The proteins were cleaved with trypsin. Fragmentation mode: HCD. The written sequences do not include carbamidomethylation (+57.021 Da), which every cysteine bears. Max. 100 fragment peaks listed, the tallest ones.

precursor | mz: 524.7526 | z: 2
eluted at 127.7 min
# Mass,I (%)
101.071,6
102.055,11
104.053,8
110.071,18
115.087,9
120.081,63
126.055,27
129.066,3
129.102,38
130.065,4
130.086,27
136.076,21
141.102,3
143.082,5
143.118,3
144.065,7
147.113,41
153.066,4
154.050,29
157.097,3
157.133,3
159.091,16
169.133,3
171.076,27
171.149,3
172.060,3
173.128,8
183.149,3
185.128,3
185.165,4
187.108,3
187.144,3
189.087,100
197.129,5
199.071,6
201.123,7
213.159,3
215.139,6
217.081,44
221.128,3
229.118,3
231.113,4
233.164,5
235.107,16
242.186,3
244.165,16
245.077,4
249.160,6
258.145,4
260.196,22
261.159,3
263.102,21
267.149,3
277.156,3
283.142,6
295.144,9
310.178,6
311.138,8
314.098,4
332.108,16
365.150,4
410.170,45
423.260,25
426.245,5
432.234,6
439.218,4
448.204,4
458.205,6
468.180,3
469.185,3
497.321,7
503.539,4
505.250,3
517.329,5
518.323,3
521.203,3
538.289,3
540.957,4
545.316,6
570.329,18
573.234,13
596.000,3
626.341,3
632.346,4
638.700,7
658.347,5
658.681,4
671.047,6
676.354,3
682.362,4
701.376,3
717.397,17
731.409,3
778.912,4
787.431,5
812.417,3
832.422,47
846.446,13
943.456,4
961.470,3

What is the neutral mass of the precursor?
1047.491 Da, i.e. (m/z − 1.00728) × 2.

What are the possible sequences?
SEDFFYIK 99%

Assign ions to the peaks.
E immonium = 102.055 | F immonium = 120.081 | y1-H2O = 129.102 | y1-NH3 = 130.086 | Y immonium = 136.076 | y1 = 147.113 | a2 = 189.087 | b2-H2O = 199.071 | b2 = 217.081 | internal-DF-CO = 235.107 | y2-H2O = 242.186 | internal-ED = 245.077 | y2 = 260.196 | internal-DF = 263.102 | internal-FF-CO = 267.149 | y4-NH3++ = 277.156 | internal-FY-CO = 283.142 | internal-FF = 295.144 | internal-FY = 311.138 | b3-H2O = 314.098 | b3 = 332.108 | internal-DFF = 410.170 | y3 = 423.260 | internal-FFY = 458.205 | y4 = 570.329 | internal-DFFY = 573.234 | y5 = 717.397 | y6 = 832.422 | y7-H2O = 943.456 | y7 = 961.470

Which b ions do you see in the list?
b2 and b3.

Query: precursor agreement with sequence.
The mass error is -0.6 ppm, as the calculated m/z is 524.7529.

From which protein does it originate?
Leucine zipper putative tumor suppressor 1 (LZTS1, Q9Y250), residues 62 to 69.

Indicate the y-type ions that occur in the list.
y1, y2, y3, y4, y5, y6 and y7.